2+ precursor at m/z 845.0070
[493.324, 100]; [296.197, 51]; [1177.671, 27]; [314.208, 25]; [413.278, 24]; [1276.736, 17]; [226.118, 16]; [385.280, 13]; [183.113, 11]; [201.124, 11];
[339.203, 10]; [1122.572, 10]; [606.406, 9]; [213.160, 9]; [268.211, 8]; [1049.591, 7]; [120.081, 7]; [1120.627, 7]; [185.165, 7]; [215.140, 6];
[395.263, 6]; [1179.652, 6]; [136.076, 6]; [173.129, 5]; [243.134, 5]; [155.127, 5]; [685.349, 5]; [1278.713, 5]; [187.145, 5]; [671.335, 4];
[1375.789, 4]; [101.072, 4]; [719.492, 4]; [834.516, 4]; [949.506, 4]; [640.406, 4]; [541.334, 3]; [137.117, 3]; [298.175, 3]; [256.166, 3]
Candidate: VTLVVGASQDIIPQLK[Label:13C(6)15N(2)]
Posterior probability: 99%
Modified residues: a heavy SILAC label on K16; Theoretical neutral mass: 1687.9964 Da; Error: +1.8 ppm; Explained intensity: 86%; Bond coverage: 11 of 15; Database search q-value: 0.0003; Protein's organism: Homo sapiens; Neutral mass: 1687.999 Da; Order taken from the database: V1-T2, G6-A7, S8-Q9, P13-Q14
Matched peaks: 493.32 (y4) | 296.20 (b3-H2O) | 1177.67 (y11) | 314.21 (b3) | 413.28 (b4) | 1276.74 (y12) | 226.12 (internal-PQ) | 385.28 (a4) | 183.11 (b2-H2O) | 201.12 (b2) | 339.20 (internal-IPQ) | 606.41 (y5) | 213.16 (internal-LV) | 268.21 (y2) | 185.17 (internal-LV-CO) | 215.14 (internal-TL) | 395.26 (b4-H2O) | 1179.65 (b12-NH3) | 173.13 (a2) | 155.13 (y1) | 187.15 (internal-TL-CO) | 1375.79 (y13) | 101.07 (immonium Q) | 719.49 (y6) | 834.52 (y7) | 640.41 (b7) | 137.12 (y1-H2O) | 256.17 (internal-VVG)

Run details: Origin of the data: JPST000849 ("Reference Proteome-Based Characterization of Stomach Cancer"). Sample species: Homo sapiens. Recorded for this sample: strain: SNU-1; material: cells; health: stomach cancer; fraction: fraction 7. Digestion enzyme: trypsin. Which instrument and fragmentation? Q Exactive and HCD.